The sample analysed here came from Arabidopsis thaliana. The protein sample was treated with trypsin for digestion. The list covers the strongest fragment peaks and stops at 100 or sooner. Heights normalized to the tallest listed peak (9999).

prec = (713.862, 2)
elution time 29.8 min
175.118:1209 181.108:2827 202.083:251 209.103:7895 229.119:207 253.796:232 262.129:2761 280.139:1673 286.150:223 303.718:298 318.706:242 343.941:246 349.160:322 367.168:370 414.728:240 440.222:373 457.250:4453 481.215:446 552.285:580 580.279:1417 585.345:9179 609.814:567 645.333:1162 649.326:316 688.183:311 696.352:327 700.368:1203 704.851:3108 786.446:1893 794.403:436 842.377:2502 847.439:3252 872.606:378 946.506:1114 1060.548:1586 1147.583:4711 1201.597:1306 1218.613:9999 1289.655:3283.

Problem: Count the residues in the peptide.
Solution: Number of residues: 13.

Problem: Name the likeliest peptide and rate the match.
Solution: {"HAASNVFDKPGQR": 0.99}

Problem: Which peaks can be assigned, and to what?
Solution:
175.118,y(1)
181.108,a(2)
202.083,int SN
209.103,b(2)
262.129,b(3)-H2O
280.139,b(3)
286.150,y(2)-NH3
349.160,b(4)-H2O
367.168,b(4)
440.222,y(4)-NH3
457.250,y(4)
481.215,b(5)
552.285,a(6)
580.279,b(6)
585.345,y(5)
609.814,y(11)²⁺
645.333,y(12)²⁺
700.368,y(6)
704.851,p-H2O²⁺
842.377,b(8)
847.439,y(7)
946.506,y(8)
1060.548,y(9)
1147.583,y(10)
1201.597,y(11)-NH3
1218.613,y(11)
1289.655,y(12)

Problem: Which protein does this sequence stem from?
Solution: Uncharacterized protein (AXX17_At3g44550, A0A178V8C7), residues 326 to 338 (other genes whose proteins hold it: 3).

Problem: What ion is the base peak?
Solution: The ion at m/z 1218.613 is y(11), corresponding to the last 11 residues (ASNVFDKPGQR), charge 1+.

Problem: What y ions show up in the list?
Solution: y1, y4, y5, y6, y7, y8, y9, y10, y11 and y12.

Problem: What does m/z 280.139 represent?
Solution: Assignment for m/z 280.139: b(3), i.e. the first 3 residues (HAA), charge 1+.